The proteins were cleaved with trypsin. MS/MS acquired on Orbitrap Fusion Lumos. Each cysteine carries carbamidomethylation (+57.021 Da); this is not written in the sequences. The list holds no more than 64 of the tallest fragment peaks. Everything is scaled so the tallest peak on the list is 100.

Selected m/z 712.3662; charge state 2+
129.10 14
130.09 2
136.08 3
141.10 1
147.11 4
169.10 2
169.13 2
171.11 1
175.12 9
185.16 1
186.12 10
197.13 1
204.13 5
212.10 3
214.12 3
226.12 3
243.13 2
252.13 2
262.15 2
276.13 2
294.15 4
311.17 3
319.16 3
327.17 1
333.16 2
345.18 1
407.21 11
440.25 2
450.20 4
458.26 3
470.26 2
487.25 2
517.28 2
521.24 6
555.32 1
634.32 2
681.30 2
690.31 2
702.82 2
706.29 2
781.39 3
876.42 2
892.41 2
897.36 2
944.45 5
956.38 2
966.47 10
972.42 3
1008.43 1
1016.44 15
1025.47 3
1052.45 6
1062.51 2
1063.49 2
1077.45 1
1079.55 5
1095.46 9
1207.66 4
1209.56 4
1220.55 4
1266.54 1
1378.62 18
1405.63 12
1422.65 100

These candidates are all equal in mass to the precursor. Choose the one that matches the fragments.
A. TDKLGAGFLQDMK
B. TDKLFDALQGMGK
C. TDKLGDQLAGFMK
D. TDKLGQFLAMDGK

D, peptide TDKLGQFLAMDGK.

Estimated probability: 0.99
Fragment matches:
m/z 129.10: y(1)-H2O+
m/z 130.09: y(1)-NH3+
m/z 147.11: y(1)+
m/z 186.12: y(2)-H2O+
m/z 204.13: y(2)+
m/z 319.16: y(3)+
m/z 327.17: b(3)-H2O+
m/z 345.18: b(3)+
m/z 440.25: b(4)-H2O+
m/z 450.20: y(4)+
m/z 458.26: b(4)+
m/z 521.24: y(5)+
m/z 634.32: y(6)+
m/z 781.39: y(7)+
m/z 966.47: y(9)+
m/z 1079.55: y(10)+
m/z 1207.66: y(11)+